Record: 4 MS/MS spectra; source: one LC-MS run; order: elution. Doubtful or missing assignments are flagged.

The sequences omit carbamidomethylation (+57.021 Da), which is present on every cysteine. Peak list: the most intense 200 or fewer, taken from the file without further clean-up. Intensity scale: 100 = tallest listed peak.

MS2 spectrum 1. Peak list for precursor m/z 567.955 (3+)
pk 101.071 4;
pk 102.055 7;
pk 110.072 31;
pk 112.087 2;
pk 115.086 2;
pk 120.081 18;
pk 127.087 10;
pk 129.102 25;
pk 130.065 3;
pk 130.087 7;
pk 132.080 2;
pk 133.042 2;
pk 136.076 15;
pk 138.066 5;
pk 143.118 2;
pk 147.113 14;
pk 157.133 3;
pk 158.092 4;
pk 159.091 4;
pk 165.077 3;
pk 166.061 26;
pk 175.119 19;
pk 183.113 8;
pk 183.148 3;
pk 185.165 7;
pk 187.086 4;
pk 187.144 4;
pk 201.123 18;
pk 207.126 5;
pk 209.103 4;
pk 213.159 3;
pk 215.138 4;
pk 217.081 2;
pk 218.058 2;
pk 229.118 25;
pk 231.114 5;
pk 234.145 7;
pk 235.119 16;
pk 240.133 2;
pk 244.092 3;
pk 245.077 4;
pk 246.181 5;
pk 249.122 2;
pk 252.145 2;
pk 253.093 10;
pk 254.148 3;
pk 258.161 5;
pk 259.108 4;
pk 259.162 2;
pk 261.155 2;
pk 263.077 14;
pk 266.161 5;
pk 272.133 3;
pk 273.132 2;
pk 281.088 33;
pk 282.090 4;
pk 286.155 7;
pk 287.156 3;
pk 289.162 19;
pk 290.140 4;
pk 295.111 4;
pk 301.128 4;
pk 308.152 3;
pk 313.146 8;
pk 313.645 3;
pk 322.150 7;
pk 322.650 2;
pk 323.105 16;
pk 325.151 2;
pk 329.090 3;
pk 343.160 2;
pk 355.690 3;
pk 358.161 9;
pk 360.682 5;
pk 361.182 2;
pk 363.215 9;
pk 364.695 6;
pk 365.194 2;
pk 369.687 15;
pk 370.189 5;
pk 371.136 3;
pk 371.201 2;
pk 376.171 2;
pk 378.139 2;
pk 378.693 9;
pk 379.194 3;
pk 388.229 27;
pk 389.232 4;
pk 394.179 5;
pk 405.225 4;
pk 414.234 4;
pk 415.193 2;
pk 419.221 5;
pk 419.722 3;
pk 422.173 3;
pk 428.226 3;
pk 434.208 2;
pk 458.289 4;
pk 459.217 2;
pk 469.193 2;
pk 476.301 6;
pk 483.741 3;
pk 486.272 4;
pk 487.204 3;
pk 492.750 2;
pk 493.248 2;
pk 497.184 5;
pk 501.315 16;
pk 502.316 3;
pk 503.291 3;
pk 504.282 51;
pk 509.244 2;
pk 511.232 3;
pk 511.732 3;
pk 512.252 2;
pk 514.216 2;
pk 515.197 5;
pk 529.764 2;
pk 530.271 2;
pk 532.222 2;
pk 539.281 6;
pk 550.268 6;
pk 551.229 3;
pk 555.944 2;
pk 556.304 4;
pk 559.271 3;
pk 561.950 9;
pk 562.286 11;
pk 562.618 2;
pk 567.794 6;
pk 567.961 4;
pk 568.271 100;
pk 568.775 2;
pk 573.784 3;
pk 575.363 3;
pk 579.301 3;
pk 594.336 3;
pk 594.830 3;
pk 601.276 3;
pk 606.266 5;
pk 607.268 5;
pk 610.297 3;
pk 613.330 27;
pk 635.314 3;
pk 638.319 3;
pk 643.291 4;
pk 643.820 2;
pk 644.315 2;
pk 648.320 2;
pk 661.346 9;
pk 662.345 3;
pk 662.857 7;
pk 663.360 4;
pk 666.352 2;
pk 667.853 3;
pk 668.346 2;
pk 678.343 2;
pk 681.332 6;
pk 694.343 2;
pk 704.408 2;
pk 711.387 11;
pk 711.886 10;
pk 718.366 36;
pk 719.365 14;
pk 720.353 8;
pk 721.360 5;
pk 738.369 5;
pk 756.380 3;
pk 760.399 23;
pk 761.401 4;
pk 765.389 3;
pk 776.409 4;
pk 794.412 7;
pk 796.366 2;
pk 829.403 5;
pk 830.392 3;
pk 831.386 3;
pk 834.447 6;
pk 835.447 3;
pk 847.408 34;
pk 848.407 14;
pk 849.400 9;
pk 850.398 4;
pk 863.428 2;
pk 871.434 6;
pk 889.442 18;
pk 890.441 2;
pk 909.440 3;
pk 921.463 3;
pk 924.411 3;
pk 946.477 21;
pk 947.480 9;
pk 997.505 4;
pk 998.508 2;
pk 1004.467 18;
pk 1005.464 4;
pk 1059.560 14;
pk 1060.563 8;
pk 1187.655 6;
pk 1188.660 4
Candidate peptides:
1. (+27.99)-HDPHKLVEGCLVGGR, probability 90%
Calculated monoisotopic mass: 1700.8417 Da
Matched intensity: 48%
Protein: NADH dehydrogenase [ubiquinone] flavoprotein 1, mitochondrial (Ndufv1, Q91YT0)
Location: 133-147
Observed mass: 1700.843 Da
Residues whose order the peaks leave open: none
Assigned peaks: 102.055 [imm. E], 110.072 [imm. H], 112.087 [imm. R-NH3], 133.042 [imm. C(cam)], 138.066 [a_1+], 158.092 [y_1-NH3+], 166.061 [b_1+], 175.119 [y_1+], 185.165 [int(LV-CO)], 201.123 [int(VE-CO)], 207.126 [int(PH-CO)], 213.159 [int(LV)], 218.058 [int(GC)], 229.118 [int(VE)], 235.119 [int(PH)], 253.093 [a_2+], 263.077 [b_2-H2O+], 266.161 [int(HK)], 272.133 [y_3-NH3+], 281.088 [b_2+], 282.090 [b_2+ iso1], 289.162 [y_3+], 313.146 [b_5-H2O++], 313.645 [b_5-H2O++ iso1], 322.150 [b_5++], 322.650 [b_5++ iso1], 363.215 [int(PHK)], 369.687 [b_6-H2O++], 370.189 [b_6-H2O++ iso1], 371.201 [y_4-NH3+], 378.139 [b_3+], 378.693 [b_6++], 379.194 [b_6++ iso1], 388.229 [y_4+], 389.232 [y_4+ iso1], 419.221 [b_7-H2O++], 419.722 [b_7-H2O++ iso1], 428.226 [b_7++], 476.301 [int(PHKL)], 483.741 [b_8-H2O++], 487.204 [a_4+], 492.750 [b_8++], 493.248 [b_8++ iso1], 497.184 [b_4-H2O+], 501.315 [y_5+], 502.316 [y_5+ iso1], 512.252 [b_9-H2O++], 515.197 [b_4+], 561.950 [prec-H2O+++], 562.286 [prec-H2O+++ iso1], 562.618 [prec-H2O+++ iso2], 575.363 [int(PHKLV)], 594.336 [y_11++], 601.276 [b_10++], 643.291 [b_5+], 644.315 [y_6-NH3+], 661.346 [y_6+], 662.345 [y_6+ iso1], 662.857 [y_12++], 663.360 [y_12++ iso1], 704.408 [int(PHKLVE)], 711.387 [y_13++], 711.886 [y_13++ iso1], 718.366 [y_7+], 719.365 [y_7+ iso1], 738.369 [b_6-H2O+], 756.380 [b_6+], 829.403 [y_8-H2O+], 847.408 [y_8+], 848.407 [y_8+ iso1], 946.477 [y_9+], 947.480 [y_9+ iso1], 1059.560 [y_10+], 1060.563 [y_10+ iso1], 1187.655 [y_11+], 1188.660 [y_11+ iso1]

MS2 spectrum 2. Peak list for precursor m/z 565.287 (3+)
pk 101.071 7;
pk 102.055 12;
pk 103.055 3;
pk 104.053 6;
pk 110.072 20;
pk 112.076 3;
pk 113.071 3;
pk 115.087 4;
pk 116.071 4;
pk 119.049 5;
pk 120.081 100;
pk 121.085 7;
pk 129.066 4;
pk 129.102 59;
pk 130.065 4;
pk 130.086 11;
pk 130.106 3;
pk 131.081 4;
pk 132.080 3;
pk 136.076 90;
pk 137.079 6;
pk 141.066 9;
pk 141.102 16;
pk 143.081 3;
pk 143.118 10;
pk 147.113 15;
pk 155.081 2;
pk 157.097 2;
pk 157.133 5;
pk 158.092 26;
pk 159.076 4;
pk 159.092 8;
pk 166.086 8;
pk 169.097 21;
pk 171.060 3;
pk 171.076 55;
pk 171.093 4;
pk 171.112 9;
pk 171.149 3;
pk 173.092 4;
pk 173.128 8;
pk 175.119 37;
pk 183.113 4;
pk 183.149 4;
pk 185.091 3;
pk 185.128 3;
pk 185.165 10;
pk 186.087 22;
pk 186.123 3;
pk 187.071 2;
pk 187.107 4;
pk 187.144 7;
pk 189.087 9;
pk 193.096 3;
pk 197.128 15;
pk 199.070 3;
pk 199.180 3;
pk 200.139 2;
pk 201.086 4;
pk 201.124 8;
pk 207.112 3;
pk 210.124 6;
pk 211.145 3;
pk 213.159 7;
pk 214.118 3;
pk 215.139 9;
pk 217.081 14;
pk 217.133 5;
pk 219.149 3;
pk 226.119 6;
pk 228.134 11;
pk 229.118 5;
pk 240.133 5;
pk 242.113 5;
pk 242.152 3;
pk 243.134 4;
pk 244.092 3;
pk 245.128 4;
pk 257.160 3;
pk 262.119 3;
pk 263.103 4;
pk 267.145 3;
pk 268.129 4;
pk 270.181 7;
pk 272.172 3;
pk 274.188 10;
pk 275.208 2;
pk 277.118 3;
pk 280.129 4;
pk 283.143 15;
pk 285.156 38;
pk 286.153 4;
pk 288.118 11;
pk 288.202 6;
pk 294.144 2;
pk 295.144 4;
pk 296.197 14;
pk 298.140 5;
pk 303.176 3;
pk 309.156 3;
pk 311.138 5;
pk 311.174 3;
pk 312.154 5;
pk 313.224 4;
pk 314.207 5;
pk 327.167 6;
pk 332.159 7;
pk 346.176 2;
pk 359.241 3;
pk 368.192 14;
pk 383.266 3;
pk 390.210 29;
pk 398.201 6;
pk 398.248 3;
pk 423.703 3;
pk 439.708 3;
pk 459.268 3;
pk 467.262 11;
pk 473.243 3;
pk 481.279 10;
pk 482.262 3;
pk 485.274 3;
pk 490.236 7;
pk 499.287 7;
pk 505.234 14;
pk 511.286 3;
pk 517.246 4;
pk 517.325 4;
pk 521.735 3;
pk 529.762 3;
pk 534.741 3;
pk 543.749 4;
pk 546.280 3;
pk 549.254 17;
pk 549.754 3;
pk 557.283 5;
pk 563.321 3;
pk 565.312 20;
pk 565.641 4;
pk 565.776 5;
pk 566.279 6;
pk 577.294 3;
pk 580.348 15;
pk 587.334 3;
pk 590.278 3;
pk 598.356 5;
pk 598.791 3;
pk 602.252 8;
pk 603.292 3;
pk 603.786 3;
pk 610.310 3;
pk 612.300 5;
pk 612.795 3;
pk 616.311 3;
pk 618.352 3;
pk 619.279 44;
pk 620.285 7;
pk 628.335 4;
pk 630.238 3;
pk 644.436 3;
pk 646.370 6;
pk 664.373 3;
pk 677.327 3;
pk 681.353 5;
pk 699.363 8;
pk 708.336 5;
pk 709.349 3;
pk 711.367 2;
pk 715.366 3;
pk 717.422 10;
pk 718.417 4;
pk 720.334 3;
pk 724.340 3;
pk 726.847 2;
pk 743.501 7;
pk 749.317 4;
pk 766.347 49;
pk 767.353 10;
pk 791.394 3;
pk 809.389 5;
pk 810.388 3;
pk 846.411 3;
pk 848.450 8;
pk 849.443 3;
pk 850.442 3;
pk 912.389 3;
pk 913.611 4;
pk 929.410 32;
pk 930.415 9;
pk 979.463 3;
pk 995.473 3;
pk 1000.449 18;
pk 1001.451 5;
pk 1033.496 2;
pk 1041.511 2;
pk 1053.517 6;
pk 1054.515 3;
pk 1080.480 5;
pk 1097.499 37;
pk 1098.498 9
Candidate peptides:
1. K(+27.99)AITDAAM(+15.99)MAEELKK, probability 25%
2. KAIT(+27.99)DAAM(+15.99)MAEELKK, probability 5%
Same sequence; the site is what is uncertain.
Observed mass: 1692.839 Da
Assigned peaks, taking the likeliest candidate: 102.055 [imm. E], 104.053 [imm. M], 129.102 [a_1+], 130.086 [y_1-NH3+], 130.106 [a_1+ iso1], 147.113 [y_1+], 171.112 [b_3++], 200.139 [a_2+], 210.124 [b_2-H2O+], 228.134 [b_2+], 275.208 [y_2+], 313.224 [a_3+], 423.703 [b_8++], 517.325 [y_4+], 557.283 [b_5+], 610.310 [b_6-H2O+], 628.335 [b_6+], 646.370 [y_5+], 677.327 [y_12++], 681.353 [b_7-H2O+], 699.363 [b_7+], 717.422 [y_6+], 846.411 [b_8+], 848.450 [y_7+], 995.473 [y_8+]

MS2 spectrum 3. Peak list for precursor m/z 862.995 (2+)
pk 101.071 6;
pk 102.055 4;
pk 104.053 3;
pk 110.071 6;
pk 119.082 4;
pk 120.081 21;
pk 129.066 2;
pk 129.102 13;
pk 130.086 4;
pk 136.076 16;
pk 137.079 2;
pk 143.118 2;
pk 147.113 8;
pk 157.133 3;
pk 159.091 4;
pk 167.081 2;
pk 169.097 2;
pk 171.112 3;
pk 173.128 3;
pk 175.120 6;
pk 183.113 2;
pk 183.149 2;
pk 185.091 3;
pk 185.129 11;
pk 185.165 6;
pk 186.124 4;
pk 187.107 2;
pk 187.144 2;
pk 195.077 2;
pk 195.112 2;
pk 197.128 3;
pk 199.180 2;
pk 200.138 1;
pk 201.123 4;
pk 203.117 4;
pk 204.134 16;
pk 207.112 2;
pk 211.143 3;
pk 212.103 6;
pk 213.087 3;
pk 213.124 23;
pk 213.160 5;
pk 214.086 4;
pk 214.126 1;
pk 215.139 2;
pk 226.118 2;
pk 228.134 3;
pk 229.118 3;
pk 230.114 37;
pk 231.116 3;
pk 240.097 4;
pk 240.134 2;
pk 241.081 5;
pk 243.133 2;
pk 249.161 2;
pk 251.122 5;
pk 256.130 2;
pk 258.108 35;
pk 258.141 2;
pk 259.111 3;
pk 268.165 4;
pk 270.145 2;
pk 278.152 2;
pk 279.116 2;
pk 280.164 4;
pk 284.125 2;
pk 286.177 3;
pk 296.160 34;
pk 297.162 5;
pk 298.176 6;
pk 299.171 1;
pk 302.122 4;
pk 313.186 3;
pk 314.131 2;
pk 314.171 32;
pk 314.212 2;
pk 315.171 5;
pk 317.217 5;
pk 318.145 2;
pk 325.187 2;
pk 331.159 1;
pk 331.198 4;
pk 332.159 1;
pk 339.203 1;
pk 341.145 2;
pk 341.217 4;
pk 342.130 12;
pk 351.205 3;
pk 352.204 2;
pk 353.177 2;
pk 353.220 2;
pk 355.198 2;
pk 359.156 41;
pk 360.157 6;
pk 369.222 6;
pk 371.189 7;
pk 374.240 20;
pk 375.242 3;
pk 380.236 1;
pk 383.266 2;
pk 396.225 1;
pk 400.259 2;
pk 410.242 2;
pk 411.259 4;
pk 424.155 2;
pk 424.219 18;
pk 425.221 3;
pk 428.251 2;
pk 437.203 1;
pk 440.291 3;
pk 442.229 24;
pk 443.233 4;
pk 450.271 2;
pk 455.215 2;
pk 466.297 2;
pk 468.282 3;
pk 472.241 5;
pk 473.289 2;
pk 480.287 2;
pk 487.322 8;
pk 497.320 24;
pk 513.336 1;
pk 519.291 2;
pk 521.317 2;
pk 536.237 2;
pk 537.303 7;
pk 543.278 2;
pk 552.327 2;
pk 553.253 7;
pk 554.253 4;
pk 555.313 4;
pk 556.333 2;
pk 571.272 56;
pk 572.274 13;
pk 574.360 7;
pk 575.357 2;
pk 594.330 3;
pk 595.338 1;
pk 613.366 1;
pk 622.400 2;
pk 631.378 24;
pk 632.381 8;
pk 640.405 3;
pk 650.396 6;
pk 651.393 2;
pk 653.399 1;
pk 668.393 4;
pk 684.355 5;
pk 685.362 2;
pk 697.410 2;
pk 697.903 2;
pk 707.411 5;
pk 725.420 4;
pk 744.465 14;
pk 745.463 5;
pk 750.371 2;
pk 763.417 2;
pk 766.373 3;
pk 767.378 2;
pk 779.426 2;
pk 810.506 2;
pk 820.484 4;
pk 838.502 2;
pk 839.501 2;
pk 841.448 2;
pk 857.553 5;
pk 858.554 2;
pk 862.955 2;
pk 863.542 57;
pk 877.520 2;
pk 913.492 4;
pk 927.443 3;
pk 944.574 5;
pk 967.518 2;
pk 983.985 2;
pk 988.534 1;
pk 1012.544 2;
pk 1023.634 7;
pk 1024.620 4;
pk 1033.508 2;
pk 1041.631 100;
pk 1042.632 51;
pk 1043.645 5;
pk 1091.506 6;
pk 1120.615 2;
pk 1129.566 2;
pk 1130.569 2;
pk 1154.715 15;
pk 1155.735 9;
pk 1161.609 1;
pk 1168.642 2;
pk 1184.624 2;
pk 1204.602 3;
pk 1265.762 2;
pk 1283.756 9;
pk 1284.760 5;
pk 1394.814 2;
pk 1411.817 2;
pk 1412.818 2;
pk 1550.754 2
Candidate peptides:
1. (+27.99)-AITQELPSLLGSIGLGK, probability 90%
Calculated monoisotopic mass: 1723.9720 Da
Matched intensity: 64%
Protein: Sarcalumenin (Srl, Q7TQ48)
Location: 433-449
Observed mass: 1723.975 Da
Residues whose order the peaks leave open: A1-I2
Assigned peaks: 101.071 [imm. Q], 102.055 [imm. E], 129.102 [y_1-H2O+], 130.086 [y_1-NH3+], 143.118 [int(LG-CO)], 147.113 [y_1+], 167.081 [int(PS-H2O)], 171.112 [int(LG)], 173.128 [int(SL-CO)], 183.113 [int(SL-H2O)], 183.149 [int(LP-CO)], 185.091 [int(PS)], 185.129 [a_2+], 186.124 [y_2-H2O+], 187.107 [y_2-NH3+], 187.144 [int(IT-CO)], 195.112 [b_2-H2O+], 197.128 [int(IT-H2O)], 201.123 [int(SL)], 204.134 [y_2+], 211.143 [int(LP)], 212.103 [int(TQ-H2O)], 213.124 [b_2+], 214.126 [b_2+ iso1], 215.139 [int(IT)], 228.134 [int(GLG)], 230.114 [int(TQ)], 231.116 [int(TQ) iso1], 240.097 [int(QE-H2O)], 243.133 [int(EL)], 258.108 [int(QE)], 259.111 [int(QE) iso1], 280.164 [int(LPS-H2O)], 286.177 [a_3+], 296.160 [b_3-H2O+], 297.162 [b_3-H2O+ iso1], 298.176 [int(LPS)], 314.171 [b_3+], 315.171 [b_3+ iso1], 317.217 [y_3+], 341.145 [int(TQE-H2O)], 341.217 [int(IGLG)], 359.156 [int(TQE)], 360.157 [int(TQE) iso1], 374.240 [y_4+], 375.242 [y_4+ iso1], 411.259 [int(LPSL)], 424.219 [b_4-H2O+], 425.221 [b_4-H2O+ iso1], 442.229 [b_4+], 443.233 [b_4+ iso1], 468.282 [int(PSLLG)], 472.241 [int(ITQE)], 487.322 [y_5+], 521.317 [y_11++], 543.278 [a_5+], 555.313 [int(PSLLGS)], 571.272 [b_5+], 572.274 [b_5+ iso1], 574.360 [y_6+], 613.366 [y_7-H2O+], 631.378 [y_7+], 632.381 [y_7+ iso1], 684.355 [b_6+], 685.362 [b_6+ iso1], 697.410 [y_14-H2O++], 697.903 [y_14-NH3++], 744.465 [y_8+], 745.463 [y_8+ iso1], 857.553 [y_9+], 858.554 [y_9+ iso1], 944.574 [y_10+], 1041.631 [y_11+], 1042.632 [y_11+ iso1], 1043.645 [y_11+ iso2], 1154.715 [y_12+], 1283.756 [y_13+], 1284.760 [y_13+ iso1], 1411.817 [y_14+], 1412.818 [y_14+ iso1]

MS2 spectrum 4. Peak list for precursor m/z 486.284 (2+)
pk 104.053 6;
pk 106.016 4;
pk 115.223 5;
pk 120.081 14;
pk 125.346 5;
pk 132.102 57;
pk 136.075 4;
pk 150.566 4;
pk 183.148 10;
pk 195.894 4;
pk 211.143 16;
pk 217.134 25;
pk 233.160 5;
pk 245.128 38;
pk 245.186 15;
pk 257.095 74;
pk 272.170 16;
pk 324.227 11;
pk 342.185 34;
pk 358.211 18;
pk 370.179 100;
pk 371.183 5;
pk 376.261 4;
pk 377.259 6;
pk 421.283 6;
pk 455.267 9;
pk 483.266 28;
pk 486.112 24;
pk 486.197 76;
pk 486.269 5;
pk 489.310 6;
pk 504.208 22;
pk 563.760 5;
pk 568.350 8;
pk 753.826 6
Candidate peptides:
1. (+27.99)-MPIIPFLL, probability 85%
Calculated monoisotopic mass: 970.5562 Da
Matched intensity: 71%
Protein: Very-long-chain enoyl-CoA reductase (Tecr, Q9CY27)
Location: 301-308
Observed mass: 970.553 Da
Residues whose order the peaks leave open: M1-P2, P5-F6
Assigned peaks: 104.053 [imm. M], 120.081 [imm. F], 132.102 [y_1+], 183.148 [int(PI-CO)], 211.143 [int(PI)], 217.134 [int(PF-CO)], 245.128 [int(PF)], 245.186 [y_2+], 257.095 [b_2+], 324.227 [int(PII)], 342.185 [a_3+], 358.211 [int(IPF)], 370.179 [b_3+], 371.183 [b_3+ iso1], 421.283 [int(PIIP)], 455.267 [a_4+], 483.266 [b_4+], 489.310 [y_4+], 568.350 [int(PIIPF)]

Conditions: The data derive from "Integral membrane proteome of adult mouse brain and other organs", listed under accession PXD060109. Sample organism: Mus musculus. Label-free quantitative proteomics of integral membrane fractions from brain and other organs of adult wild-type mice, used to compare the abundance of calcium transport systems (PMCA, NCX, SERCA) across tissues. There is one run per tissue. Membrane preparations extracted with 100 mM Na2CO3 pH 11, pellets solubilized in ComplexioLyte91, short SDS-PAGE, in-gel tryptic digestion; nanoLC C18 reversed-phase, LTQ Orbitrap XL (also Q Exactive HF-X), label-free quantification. Recorded for this sample: genotype: wild type; material: skeletal muscle; extract: integral membrane fraction (carbonate-extracted); time: adult. The protease here was trypsin.